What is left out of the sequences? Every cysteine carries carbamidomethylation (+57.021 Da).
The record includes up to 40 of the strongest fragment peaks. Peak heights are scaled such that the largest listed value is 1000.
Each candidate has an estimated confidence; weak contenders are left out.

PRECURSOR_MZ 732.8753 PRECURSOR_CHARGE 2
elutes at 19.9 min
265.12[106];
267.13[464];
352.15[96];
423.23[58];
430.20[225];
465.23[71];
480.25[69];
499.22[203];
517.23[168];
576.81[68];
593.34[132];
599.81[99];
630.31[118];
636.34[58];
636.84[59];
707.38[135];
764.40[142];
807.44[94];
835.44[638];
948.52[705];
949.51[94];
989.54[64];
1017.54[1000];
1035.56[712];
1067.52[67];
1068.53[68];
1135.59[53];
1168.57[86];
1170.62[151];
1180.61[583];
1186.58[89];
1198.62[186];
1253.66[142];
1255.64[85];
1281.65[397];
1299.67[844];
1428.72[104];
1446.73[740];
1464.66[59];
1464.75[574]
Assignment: LTAHGINGALSYTF - 0.99
PTMs: none
Elemental formula: C67H101N17O20
Intensity explained: 81%
Protein match: Outer membrane autotransporter barrel domain protein (Amuc_0687, B2UPY9)
Protein positions: 1031-1044
Neutral mass: 1463.736 Da
Stretches of unproven order: L1-H4
Labelled peaks: {"267.13": "y_2", "430.20": "y_3", "517.23": "y_4", "630.31": "y_5", "423.23": "b_4", "480.25": "b_5", "593.34": "b_6", "707.38": "b_7", "764.40": "b_8", "835.44": "b_9", "948.52": "b_10", "1035.56": "b_11", "1198.62": "b_12", "599.81": "b_12(2+)", "1299.67": "b_13", "499.22": "y_4-H2O", "1017.54": "b_11-H2O", "1180.61": "b_12-H2O", "1281.65": "b_13-H2O", "807.44": "a_9", "1170.62": "a_12", "1464.75": "parent", "265.12": "YT internal", "352.15": "SYT internal", "465.23": "LSYT internal"}

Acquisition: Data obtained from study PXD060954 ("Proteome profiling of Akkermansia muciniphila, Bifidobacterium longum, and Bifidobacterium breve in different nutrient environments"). Material from Akkermansia muciniphila ATCC BAA-835 was analysed. The study asks how glycans shape growth and protein expression of Akkermansia muciniphila, Bifidobacterium breve and Bifidobacterium longum in monoculture and pairwise co-culture. Cultures were grown anaerobically for 24 h in BHI base medium alone or with glucose + N-acetylglucosamine, mucin or arabinoxylan, with three biological replicates each, and analysed by label-free proteomics. Experimental condition: strain: ATCC BAA-835; treatment: monoculture; medium: BHI base medium; material: cell pellet; time: 24 h. Digestion enzyme: trypsin. Measured on timsTOF Pro.